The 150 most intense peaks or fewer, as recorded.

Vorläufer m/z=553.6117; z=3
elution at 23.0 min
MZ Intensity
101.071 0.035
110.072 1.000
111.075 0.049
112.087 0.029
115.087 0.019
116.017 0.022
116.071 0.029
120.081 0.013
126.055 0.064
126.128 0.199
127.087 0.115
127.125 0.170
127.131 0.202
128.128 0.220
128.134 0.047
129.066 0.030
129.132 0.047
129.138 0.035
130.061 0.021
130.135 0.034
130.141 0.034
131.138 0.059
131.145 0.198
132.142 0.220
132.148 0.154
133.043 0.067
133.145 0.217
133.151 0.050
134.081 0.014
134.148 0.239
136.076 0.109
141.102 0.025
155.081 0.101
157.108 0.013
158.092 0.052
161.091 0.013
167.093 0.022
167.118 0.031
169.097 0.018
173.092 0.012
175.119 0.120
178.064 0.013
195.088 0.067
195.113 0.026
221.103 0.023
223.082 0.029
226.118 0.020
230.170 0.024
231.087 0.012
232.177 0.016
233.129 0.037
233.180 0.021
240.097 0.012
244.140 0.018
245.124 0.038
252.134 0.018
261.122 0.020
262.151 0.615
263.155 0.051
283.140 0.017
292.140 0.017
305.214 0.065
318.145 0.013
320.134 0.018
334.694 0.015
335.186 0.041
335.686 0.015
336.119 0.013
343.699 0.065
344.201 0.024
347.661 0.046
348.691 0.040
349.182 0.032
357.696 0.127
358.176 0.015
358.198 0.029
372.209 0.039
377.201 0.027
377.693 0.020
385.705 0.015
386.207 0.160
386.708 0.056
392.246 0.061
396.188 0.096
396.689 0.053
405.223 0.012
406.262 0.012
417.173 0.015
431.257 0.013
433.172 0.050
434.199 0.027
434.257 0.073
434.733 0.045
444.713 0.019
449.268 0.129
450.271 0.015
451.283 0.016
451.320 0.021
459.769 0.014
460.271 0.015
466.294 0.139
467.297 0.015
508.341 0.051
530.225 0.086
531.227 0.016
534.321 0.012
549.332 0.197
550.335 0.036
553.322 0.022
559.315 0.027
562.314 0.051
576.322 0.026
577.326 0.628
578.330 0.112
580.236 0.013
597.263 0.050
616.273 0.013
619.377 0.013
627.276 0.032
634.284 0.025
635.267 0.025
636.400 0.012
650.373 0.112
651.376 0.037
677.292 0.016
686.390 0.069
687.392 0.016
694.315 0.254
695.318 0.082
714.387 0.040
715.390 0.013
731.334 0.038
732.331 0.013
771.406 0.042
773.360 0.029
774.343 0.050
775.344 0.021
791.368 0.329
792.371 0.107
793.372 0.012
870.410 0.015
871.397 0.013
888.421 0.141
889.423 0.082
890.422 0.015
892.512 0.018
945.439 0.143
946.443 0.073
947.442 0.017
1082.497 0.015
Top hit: [+304.2071]-SGQHGPPPYGDSR
Estimated probability: 0.99
Next best: none found
Mods: a TMTpro tag on the N-terminus
Monoisotopic mass: 1657.8133 Da
Error: -0.0 ppm
Protein: Death-inducer obliterator 1 (DIDO1, Q9BTC0)
Position in protein: 1812-1824
Taxon: Homo sapiens
Termini: one end was not made by the enzyme
Residues whose order the peaks leave open: G10-D11
Interpreted peaks: immonium Q = 101.071, immonium H = 110.072, immonium H isotope = 111.075, immonium R-NH3 = 112.087, tag reporter = 126.128, internal-GP-CO = 127.087, tag reporter = 127.125, tag reporter = 127.131, tag reporter = 128.128, tag reporter = 128.134, tag reporter = 129.132, tag reporter = 129.138, tag reporter = 130.135, tag reporter = 130.141, tag reporter = 131.138, tag reporter = 131.145, tag reporter = 132.142, tag reporter = 132.148, tag reporter = 133.145, tag reporter = 133.151, tag reporter = 134.148, immonium Y = 136.076, internal-GP = 155.081, y1-H2O = 157.108, y1-NH3 = 158.092, internal-HG-CO = 167.093, internal-PP-CO = 167.118, y1 = 175.119, internal-HG = 195.088, internal-PP = 195.113, internal-PY-CO = 233.129, y2-H2O = 244.140, y2-NH3 = 245.124, internal-GPP = 252.134, internal-PY = 261.122, y2 = 262.151, y2 isotope = 263.155, internal-HGP = 292.140, cleaved tag = 305.214, internal-PYG = 318.145, internal-YGD = 336.119, y6++ = 347.661, b4-H2O++ = 348.691, b4-NH3++ = 349.182, b4++ = 357.696, internal-PPY = 358.176, b4++ isotope = 358.198, b5-H2O++ = 377.201, b5-NH3++ = 377.693, b5++ = 386.207, b5++ isotope = 386.708, b1 = 392.246, y7++ = 396.188, y7++ isotope = 396.689, y4-NH3 = 417.173, b2-H2O = 431.257, internal-PYGD = 433.172, y4 = 434.199, b6++ = 434.733, y8++ = 444.713, b2 = 449.268, b2 isotope = 450.271, internal-PPYGD = 530.225, internal-PPYGD isotope = 531.227, a3 = 549.332, a3 isotope = 550.335, b3-H2O = 559.315, b3 = 577.326, b3 isotope = 578.330, y5-NH3 = 580.236, y5 = 597.263, internal-PPPYGD = 627.276, y6-NH3 = 677.292, a4 = 686.390, a4 isotope = 687.392, y6 = 694.315, y6 isotope = 695.318, b4 = 714.387, b4 isotope = 715.390, b5 = 771.406, y7-H2O = 773.360, y7-NH3 = 774.343, y7-NH3 isotope = 775.344, y7 = 791.368, y7 isotope = 792.371, y7 2nd isotope = 793.372, y8-H2O = 870.410, y8-NH3 = 871.397, y8 = 888.421, y8 isotope = 889.423, y8 2nd isotope = 890.422, y9 = 945.439, y9 isotope = 946.443, y9 2nd isotope = 947.442, y10 = 1082.497

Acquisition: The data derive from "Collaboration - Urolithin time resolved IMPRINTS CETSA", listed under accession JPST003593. The sample was obtained from Homo sapiens. Time-resolved IMPRINTS-CETSA was used to profile changes in protein thermal stability and abundance in HEK293 cells treated with urolithin. Cells from three biological replicates treated with DMSO or urolithin for 30 min, 2 h, 6 h and 12 h were heated and multiplexed with TMT16 labels, and each multiplex was fractionated before LC-MS. The digest was prepared with trypsin. Run on Q Exactive, fragmented with HCD.